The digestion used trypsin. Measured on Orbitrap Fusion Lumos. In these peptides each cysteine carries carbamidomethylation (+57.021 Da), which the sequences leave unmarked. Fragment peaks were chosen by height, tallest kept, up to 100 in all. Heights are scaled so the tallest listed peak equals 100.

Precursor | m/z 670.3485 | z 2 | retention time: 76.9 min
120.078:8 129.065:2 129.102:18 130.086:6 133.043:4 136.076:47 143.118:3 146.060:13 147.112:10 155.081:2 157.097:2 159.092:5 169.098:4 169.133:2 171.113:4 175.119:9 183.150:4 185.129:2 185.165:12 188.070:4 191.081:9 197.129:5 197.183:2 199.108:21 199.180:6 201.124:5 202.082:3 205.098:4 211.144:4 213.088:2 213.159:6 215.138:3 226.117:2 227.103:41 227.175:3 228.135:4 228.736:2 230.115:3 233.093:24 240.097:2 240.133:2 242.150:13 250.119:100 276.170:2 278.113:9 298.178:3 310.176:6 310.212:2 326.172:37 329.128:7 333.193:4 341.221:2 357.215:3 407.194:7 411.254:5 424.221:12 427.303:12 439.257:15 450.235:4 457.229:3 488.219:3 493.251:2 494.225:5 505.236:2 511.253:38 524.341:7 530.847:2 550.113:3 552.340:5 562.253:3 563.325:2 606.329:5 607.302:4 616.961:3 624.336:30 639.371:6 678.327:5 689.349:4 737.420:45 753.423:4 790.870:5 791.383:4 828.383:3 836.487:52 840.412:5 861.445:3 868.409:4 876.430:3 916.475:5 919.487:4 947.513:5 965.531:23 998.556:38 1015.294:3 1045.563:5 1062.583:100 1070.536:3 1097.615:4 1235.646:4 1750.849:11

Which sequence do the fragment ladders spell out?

Precursor at m/z 670.3485 and 2+, hence neutral mass 1338.682 Da.

y ions read from the C-terminal end; the starting point is water plus a proton (19.018):
y1 147.112: +128.094 = K
y2 310.176: +163.064 = Y
y3 424.221: +114.045 = N
y4 511.253: +87.032 = S
y5 624.336: +113.083 = L/I
y6 737.420: +113.084 = L/I
y7 836.487: +99.067 = V
y8 965.531: +129.044 = E
y9 1062.583: +97.052 = P
What remains between the final y ion and the whole peptide (MH+)? 277.11 = tentatively N + Y, order unknown

Starting from a proton (1.007), the b series reads from the N-terminus:
b2 278.113: +277.106 = tentatively N + Y, order unknown
b? 916.475: +638.362 = an open gap
Mass difference, last b ion to MH+ minus H2O: 405.20 = an open gap

These singly charged ions give only part of the sequence: (277.106 Da)PEVLLSNYK. Each L may be isoleucine.

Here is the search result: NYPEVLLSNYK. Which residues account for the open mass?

277.106 = NY (calculated 277.106)
The peptide's calculated mass is 1338.682 Da.

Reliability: confident, 99%
Fragment annotation:
250.119: a2
1062.583: y9
836.487: y7
136.076: imm Y
737.420: y6
227.103: internal PE
511.253: y4
326.172: internal PEV
624.336: y5
965.531: y8
199.108: internal PE-CO
129.102: y1-H2O
439.257: internal PEVL
185.165: internal VL-CO
424.221: y3
147.112: y1
278.113: b2
407.194: y3-NH3
199.180: internal LL-CO
213.159: internal VL
310.176: y2
639.371: internal PEVLLS
130.086: y1-NH3
947.513: y8-H2O
552.340: internal PEVLL
201.124: internal LS
916.475: b8
1045.563: y9-NH3
494.225: y4-NH3
606.329: y5-H2O
607.302: y5-NH3
202.082: internal SN
227.175: internal LL